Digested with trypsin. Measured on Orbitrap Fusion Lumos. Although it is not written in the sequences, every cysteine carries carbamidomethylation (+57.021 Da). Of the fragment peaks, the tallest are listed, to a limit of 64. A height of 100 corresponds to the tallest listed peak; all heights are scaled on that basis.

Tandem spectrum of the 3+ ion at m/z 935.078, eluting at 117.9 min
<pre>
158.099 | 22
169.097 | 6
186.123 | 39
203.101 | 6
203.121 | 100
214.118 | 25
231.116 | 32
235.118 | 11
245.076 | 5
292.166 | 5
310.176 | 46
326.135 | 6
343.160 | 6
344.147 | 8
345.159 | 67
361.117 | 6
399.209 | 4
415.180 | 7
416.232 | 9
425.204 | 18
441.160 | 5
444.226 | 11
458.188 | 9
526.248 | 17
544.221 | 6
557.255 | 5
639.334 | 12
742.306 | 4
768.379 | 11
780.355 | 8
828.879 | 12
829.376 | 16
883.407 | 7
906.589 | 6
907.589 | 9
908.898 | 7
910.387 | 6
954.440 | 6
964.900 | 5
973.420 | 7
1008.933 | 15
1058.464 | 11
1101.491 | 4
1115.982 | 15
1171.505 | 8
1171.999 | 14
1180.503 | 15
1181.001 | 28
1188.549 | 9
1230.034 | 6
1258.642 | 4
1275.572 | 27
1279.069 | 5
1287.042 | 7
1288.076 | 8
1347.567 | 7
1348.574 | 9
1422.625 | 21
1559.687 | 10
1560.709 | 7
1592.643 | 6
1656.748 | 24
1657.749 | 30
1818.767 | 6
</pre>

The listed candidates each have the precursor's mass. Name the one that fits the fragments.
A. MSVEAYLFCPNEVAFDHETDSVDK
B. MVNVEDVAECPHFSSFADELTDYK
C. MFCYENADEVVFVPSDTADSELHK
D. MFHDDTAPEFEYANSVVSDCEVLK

MVNVEDVAECPHFSSFADELTDYK, candidate B. Ion matches (b and y): 1 for A, 26 for B, 0 for C and 2 for D.

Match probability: 99%
Annotated peaks: 186.123: internal VN-CO; 203.121: a2; 214.118: internal VN; 231.116: b2; 235.118: internal PH; 245.076: internal ED; 292.166: y2-H2O; 310.176: y2; 326.135: internal VED-H2O; 343.160: internal NVE; 344.147: internal VED; 345.159: b3; 361.117: internal AEC; 415.180: internal EDVA; 416.232: a4; 425.204: y3; 444.226: b4; 458.188: internal NVED; 526.248: y4; 639.334: y5; 768.379: y6; 780.355: y13(2+); 828.879: y14(2+); 829.376: y14(2+) 13C; 883.407: y7; 908.898: y15(2+); 954.440: y8; 964.900: y16-NH3(2+); 973.420: y16(2+); 1008.933: y17(2+); 1058.464: y18(2+); 1101.491: y9; 1115.982: y19(2+); 1171.505: y10-NH3; 1171.999: y20-NH3(2+); 1180.503: y20(2+); 1181.001: b21-H2O(2+); 1188.549: y10; 1230.034: y21(2+); 1275.572: y11; 1287.042: y22(2+); 1422.625: y12; 1559.687: y13; 1656.748: y14; 1657.749: y14 13C